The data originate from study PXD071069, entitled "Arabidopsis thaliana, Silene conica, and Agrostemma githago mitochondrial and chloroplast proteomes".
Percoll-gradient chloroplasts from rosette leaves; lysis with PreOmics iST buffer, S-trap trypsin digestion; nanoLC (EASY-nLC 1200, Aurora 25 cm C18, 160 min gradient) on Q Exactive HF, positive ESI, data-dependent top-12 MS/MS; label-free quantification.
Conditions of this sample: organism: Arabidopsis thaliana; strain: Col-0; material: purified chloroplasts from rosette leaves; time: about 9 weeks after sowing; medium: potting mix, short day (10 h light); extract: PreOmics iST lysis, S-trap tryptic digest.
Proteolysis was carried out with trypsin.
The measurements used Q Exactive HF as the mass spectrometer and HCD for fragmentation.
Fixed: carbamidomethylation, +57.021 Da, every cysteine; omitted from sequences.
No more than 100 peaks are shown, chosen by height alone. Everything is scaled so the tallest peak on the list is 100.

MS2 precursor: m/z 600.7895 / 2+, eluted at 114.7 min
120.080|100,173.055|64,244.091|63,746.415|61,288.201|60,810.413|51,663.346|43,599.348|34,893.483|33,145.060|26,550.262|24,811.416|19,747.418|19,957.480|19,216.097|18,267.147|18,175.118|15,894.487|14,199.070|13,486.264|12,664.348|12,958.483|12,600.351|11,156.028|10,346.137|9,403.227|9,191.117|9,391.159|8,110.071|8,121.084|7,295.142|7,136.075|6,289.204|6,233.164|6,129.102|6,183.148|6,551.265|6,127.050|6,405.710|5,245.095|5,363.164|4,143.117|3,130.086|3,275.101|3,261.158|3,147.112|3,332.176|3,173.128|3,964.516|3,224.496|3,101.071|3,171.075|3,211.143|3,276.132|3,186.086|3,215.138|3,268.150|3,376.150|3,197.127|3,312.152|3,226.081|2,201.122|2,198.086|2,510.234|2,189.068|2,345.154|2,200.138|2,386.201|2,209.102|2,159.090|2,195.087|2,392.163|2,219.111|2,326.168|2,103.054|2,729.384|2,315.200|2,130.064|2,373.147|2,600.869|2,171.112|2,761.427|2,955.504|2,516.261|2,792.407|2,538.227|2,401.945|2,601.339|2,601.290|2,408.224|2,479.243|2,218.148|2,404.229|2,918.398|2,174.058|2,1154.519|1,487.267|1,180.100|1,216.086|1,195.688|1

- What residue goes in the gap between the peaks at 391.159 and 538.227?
  Between the peaks lies a gap of 147.068, matching phenylalanine (F), for which the residue mass is 147.068.

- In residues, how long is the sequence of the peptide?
  A total of 10 residues.

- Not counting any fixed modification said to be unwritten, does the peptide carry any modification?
  Yes, it is modified: oxidation on M7.

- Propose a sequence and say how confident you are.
  DGAFFLM(ox)DLR [very strong]

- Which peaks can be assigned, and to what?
  175.118 [y1] | 288.201 [y2] | 403.227 [y3] | 550.262 [y4] | 663.346 [y5] | 332.176 [y5++] | 810.413 [y6] | 405.710 [y6++] | 957.480 [y7] | 479.243 [y7++] | 173.055 [b2] | 244.091 [b3] | 391.159 [b4] | 538.227 [b5] | 386.201 [y3-NH3] | 486.264 [y4-CH4SO] | 599.348 [y5-CH4SO] | 746.415 [y6-CH4SO] | 792.407 [y6-H2O] | 893.483 [y7-CH4SO] | 964.516 [y8-CH4SO] | 226.081 [b3-H2O] | 373.147 [b4-H2O] | 145.060 [a2] | 216.097 [a3] | 363.164 [a4] | 510.234 [a5] | 191.117 [int(AF-CO)] | 219.111 [int(AF)] | 233.164 [int(FL-CO)] | 261.158 [int(FL)] | 267.147 [int(FF-CO)] | 276.132 [int(GAF)] | 295.142 [int(FF)] | 376.150 [int(LM(ox)D)] | 408.224 [int(FFL)] | 120.080 [imm(F)] | 121.084 [imm(F) M+1] | 174.058 [b2 M+1] | 245.095 [b3 M+1] | 268.150 [int(FF-CO) M+1] | 289.204 [y2 M+1] | 392.163 [b4 M+1] | 404.229 [y3 M+1] | 487.267 [y4-CH4SO M+1] | 551.265 [y4 M+1] | 600.351 [y5-CH4SO M+1] | 664.348 [y5 M+1] | 747.418 [y6-CH4SO M+1] | 811.416 [y6 M+1] | 894.487 [y7-CH4SO M+1] | 958.483 [y7 M+1]